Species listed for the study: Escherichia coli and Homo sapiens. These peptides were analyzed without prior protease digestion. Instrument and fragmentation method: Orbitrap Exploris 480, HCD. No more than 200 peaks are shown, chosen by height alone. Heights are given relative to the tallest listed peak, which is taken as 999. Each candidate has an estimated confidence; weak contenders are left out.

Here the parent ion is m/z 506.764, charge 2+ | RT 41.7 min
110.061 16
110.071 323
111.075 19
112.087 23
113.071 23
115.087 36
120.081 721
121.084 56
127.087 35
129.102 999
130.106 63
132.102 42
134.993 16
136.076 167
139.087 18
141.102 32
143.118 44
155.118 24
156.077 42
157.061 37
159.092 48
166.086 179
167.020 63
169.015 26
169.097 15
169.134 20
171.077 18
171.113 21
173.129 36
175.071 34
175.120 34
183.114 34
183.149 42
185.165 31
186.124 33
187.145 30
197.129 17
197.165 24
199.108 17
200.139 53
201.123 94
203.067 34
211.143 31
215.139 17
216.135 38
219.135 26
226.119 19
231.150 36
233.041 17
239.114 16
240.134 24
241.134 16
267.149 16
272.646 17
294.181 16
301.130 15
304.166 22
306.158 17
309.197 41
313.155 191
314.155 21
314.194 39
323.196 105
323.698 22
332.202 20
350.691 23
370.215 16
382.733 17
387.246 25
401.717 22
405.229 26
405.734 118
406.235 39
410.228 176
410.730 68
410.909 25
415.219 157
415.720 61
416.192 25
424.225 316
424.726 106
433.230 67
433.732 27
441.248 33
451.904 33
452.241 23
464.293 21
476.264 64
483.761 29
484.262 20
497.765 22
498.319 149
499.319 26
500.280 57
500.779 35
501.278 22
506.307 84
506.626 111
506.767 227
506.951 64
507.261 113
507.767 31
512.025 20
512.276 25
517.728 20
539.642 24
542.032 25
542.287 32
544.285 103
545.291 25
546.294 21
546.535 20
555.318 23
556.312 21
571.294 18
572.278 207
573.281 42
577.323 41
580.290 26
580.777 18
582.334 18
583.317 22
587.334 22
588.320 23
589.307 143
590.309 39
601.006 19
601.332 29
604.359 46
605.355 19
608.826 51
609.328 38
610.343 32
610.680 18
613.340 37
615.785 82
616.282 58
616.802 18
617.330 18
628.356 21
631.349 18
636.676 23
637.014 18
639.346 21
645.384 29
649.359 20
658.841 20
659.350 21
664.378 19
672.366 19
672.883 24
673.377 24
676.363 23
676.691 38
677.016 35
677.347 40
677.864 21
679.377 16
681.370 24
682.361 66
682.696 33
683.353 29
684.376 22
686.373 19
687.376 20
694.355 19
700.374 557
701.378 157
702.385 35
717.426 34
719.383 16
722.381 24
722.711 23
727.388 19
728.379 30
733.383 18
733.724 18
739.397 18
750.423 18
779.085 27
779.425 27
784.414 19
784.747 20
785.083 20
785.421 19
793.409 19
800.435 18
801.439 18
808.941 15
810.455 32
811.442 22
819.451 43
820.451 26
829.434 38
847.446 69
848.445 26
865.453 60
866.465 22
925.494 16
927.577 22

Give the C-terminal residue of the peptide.
F, that is, phenylalanine.

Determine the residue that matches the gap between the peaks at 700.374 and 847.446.
The residue matching the gap of 147.072 is phenylalanine (F), residue mass 147.068.

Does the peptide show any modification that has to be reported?
The answer is no.

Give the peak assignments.
112.087 is imm(R-NH3), 120.081 is imm(F), 121.084 is imm(F) isotope, 166.086 is y1, 175.071 is a2, 203.067 is b2, 313.155 is y2, 314.155 is y2 isotope, 350.691 is b7++, 405.734 is y7++, 406.235 is y7++ isotope, 415.219 is b8-H2O++, 415.720 is b8-H2O++ isotope, 416.192 is b4, 424.225 is b8++, 424.726 is b8++ isotope, 441.248 is y3, 497.765 is p-H2O++, 506.767 is p++, 544.285 is a6, 545.291 is a6 isotope, 572.278 is b6, 573.281 is b6 isotope, 682.361 is b7-H2O, 683.353 is b7-NH3, 700.374 is b7, 701.378 is b7 isotope, 702.385 is b7 2nd isotope, 810.455 is y7, 819.451 is a8, 820.451 is a8 isotope, 829.434 is b8-H2O, 847.446 is b8, 848.445 is b8 isotope, 925.494 is y8

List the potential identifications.
SDGRGVKFF
Posterior probability: 0.95
Next best: nothing close

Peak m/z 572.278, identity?
The ion b6 accounts for m/z 572.278: the first 6 residues (SDGRGV), charge 1+.

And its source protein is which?
Vacuolar protein-sorting-associated protein 25 (VPS25, Q9BRG1, Homo sapiens), residues 168 to 176.

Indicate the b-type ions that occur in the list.
b2, b4, b6, b7 and b8.

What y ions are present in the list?
y1, y2, y3, y7 and y8.